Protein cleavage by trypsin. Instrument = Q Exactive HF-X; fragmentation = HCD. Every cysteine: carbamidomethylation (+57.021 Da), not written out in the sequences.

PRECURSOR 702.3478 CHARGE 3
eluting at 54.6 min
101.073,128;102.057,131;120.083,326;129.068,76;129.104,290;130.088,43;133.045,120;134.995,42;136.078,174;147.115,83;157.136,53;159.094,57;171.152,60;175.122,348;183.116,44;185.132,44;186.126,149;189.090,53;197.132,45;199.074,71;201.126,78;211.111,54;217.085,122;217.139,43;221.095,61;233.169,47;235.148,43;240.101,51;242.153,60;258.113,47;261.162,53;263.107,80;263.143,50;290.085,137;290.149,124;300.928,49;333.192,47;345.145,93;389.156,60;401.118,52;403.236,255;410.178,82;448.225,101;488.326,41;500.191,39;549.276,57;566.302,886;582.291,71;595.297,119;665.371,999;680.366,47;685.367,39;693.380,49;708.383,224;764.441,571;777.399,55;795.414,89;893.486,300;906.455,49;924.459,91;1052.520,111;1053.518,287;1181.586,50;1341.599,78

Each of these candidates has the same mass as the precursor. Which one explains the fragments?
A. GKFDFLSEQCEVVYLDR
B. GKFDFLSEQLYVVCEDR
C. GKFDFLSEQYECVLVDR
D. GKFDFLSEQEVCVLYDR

Result: A, GKFDFLSEQCEVVYLDR.

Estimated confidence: 0.99
Marked peaks: 175.122 -> y1; 290.149 -> y2; 403.236 -> y3; 566.302 -> y4; 665.371 -> y5; 764.441 -> y6; 893.486 -> y7; 1053.518 -> y8; 1181.586 -> y9; 186.126 -> b2; 448.225 -> b4; 595.297 -> b5; 708.383 -> b6; 795.414 -> b7; 924.459 -> b8; 1052.520 -> b9; 1341.599 -> b11; 549.276 -> y4-NH3; 582.291 -> y9-H2O²⁺; 777.399 -> b7-H2O; 906.455 -> b8-H2O; 183.116 -> internal-LS-H2O; 189.090 -> internal-SE-CO; 199.074 -> internal-SE-H2O; 201.126 -> internal-LS; 217.085 -> internal-SE; 233.169 -> internal-FL-CO; 235.148 -> internal-VY-CO; 240.101 -> internal-EQ-H2O; 258.113 -> internal-EQ; 261.162 -> internal-FL; 263.107 -> internal-FD; 263.143 -> internal-VY; 290.085 -> internal-CE; 345.145 -> internal-SEQ; 389.156 -> internal-CEV; 410.178 -> internal-FDF; 101.073 -> Q immonium; 102.057 -> E immonium; 120.083 -> F immonium; 133.045 -> C(cam) immonium; 136.078 -> Y immonium